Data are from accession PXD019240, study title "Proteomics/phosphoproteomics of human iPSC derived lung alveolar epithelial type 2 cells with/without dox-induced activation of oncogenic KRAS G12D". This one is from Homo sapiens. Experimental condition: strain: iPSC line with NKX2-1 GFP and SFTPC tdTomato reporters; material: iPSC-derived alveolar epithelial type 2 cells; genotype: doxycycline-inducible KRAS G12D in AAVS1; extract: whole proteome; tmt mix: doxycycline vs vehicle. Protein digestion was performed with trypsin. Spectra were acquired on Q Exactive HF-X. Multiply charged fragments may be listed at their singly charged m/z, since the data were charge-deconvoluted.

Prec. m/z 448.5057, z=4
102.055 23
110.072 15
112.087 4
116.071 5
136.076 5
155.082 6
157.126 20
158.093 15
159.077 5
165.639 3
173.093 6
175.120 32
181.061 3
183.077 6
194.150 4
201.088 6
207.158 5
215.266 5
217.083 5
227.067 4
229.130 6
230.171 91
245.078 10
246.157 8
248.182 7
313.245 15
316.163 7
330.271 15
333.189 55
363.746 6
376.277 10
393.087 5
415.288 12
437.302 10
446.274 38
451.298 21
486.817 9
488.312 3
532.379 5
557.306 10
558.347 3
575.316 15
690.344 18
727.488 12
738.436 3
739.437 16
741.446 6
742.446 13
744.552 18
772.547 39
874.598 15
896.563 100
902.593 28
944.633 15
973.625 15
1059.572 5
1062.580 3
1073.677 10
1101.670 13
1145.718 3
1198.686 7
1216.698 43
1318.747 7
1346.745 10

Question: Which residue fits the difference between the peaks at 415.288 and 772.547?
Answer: Spacing 357.259 -> lysine (K) with a TMT 6/10/11-plex tag, residue mass 357.258.

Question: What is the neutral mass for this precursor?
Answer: The value is 1789.994 Da, the product of (m/z − 1.00728) and 4.

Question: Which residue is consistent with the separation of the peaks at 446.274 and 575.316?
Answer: That is a gap of 129.042, so it matches glutamate (E) (residue mass 129.043).

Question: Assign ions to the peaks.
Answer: 175.120 = y1, 246.157 = y2, 333.189 = y3, 446.274 = y4, 575.316 = y5, 690.344 = y6, 415.288 = b2, 772.547 = b3, 451.298 = b4++, 486.817 = b5++, 1101.670 = b6, 1216.698 = b7, 158.093 = y1-NH3, 229.130 = y2-NH3, 316.163 = y3-NH3, 557.306 = y5-H2O, 1198.686 = b7-H2O, 744.552 = a3, 1073.677 = a6, 558.347 = internal K(tmt)EA, 102.055 = imm E, 112.087 = imm R-NH3, 230.171 = whole tag

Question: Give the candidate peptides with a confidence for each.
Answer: {"GK(tmt)K(tmt)EAEDELSAR": "confident"}

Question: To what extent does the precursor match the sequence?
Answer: Referenced to the computed m/z of 448.5058, the error is -0.2 ppm.